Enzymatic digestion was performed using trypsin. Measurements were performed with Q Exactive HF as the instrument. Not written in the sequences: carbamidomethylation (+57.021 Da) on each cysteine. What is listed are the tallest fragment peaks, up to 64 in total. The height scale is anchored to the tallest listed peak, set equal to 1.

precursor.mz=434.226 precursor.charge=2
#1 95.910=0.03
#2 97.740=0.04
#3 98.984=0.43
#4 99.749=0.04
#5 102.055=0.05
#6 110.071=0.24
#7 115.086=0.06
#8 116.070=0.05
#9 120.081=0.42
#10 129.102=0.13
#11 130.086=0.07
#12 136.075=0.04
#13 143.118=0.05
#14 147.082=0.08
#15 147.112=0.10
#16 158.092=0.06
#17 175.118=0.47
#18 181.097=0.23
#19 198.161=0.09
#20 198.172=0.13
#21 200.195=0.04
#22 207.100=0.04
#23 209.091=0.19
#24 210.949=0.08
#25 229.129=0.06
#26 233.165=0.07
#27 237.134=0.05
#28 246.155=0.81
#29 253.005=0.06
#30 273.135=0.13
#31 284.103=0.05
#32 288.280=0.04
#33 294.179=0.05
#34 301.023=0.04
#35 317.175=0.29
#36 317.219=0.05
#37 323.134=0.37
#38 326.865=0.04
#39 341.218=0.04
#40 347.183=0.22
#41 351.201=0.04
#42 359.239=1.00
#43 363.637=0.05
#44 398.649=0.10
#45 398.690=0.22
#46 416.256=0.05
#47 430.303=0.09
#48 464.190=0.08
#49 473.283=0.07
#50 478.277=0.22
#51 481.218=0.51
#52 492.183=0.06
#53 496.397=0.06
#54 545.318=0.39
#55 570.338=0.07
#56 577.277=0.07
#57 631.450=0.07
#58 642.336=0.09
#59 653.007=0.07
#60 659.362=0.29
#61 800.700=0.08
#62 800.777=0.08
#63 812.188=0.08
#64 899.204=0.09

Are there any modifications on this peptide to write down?
Yes. What should be reported: cyclisation to pyroglutamate on the N-terminus.

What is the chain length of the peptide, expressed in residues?
Peptide length = 7 residues.

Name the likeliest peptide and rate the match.
1. (pyro)-QPNWIAR	firm, 99%

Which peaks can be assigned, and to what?
158.092 (y1-NH3) | 175.118 (y1) | 181.097 (a2) | 209.091 (b2) | 229.129 (y2-NH3) | 246.155 (y2) | 323.134 (b3) | 359.239 (y3) | 492.183 (b4-NH3) | 545.318 (y4) | 642.336 (y5-NH3) | 659.362 (y5)

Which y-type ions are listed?
y1, y2, y3, y4 and y5.

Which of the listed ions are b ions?
b2 and b3.

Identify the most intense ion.
The m/z 359.239 peak is y3, meaning the last 3 residues (IAR), charge 1+.